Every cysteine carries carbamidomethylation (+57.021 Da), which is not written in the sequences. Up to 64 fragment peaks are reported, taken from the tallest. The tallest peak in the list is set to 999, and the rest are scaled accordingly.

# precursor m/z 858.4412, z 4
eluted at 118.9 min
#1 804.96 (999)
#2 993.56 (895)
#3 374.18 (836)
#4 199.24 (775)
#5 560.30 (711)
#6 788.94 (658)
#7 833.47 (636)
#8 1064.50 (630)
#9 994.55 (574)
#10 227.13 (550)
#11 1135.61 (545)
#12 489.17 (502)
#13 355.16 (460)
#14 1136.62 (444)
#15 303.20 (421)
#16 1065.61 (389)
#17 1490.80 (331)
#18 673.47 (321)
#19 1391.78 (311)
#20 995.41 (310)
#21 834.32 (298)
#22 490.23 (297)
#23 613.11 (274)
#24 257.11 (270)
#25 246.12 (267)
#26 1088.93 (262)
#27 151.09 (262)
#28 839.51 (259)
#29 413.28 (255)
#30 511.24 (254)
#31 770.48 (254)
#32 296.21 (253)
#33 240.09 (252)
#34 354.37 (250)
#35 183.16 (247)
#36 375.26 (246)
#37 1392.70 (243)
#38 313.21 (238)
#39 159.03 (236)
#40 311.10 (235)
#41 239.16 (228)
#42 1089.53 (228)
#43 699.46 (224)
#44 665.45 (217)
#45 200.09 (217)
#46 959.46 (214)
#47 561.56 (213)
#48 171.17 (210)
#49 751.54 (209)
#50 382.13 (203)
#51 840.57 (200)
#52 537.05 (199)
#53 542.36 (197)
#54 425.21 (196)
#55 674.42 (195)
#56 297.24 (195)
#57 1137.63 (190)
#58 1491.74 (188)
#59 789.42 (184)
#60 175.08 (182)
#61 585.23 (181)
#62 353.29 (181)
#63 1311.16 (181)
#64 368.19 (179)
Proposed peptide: LISVFSSPQELGASLAQLVVQQAACCLADAGAR
Certainty: 99%
Not ruled out: none found
Chemical formula: C147H244N42O48S2 | Mass error: -0.8 ppm | Bonds covered: 15 of 32 | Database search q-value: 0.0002 | Precursor neutral mass: 3429.736 Da | Order not fixed by the main ion series: S3-V4, F5-Q9, E10-V19, L27-A28
Explained peaks: y1 (175.08), a2 (199.24), b2 (227.13), y2 (246.12), b3-H2O (296.21), y3 (303.20), y4 (374.18), y4 13C (375.26), b4 (413.28), y5 (489.17), b5-H2O or y6-H2O (542.36), y6 or b5 (560.30), y7 (673.47), y8 (833.47), y8 13C (834.32), b9 (959.46), y9 (993.56), y9 13C (994.55), y10 (1064.50), y10 13C (1065.61), y11 (1135.61), y11 13C (1136.62), y13 (1391.78), y14 (1490.80), y14 13C (1491.74)

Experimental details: Proteins were subjected to digestion with trypsin. The peptide ions were fragmented by HCD. Fragment m/z values are accurate only to about 0.5.